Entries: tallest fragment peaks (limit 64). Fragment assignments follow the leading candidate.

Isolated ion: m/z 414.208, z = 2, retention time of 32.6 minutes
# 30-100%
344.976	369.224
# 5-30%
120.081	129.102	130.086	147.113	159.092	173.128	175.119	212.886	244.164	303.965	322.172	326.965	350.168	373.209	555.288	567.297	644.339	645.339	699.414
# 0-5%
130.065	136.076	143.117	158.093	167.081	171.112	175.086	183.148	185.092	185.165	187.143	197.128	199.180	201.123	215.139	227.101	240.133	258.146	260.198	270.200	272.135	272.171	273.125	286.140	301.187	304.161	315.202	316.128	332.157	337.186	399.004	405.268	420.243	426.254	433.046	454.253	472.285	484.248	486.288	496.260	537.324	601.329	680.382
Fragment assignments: y1 +R at 175.12; y2 +P at 272.17; y3 +P at 369.22; y4 +D at 484.25; y5 +A at 555.29; b2 +[+42.0106]-MV at 273.13; y1-NH3 at 158.09
Top candidate: [+42.0106]-MVADPPR
ID confidence: 0.99
Modified residues: acetylation on the N-terminus
Molecular formula: C35H58N10O11S
Calculated mass: 826.4007 Da
Explained intensity: 16%
Bonds covered: 5 of 6
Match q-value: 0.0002
Protein match: Neutral amino acid transporter B(0) (SLC1A5, Q15758)
Residues: 1-7
Measured neutral mass: 826.401 Da
Stretches of unproven order: M1-V2

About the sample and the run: The material is from Homo sapiens. The proteins had been digested by trypsin. MS/MS on Q Exactive HF, fragmentation by HCD.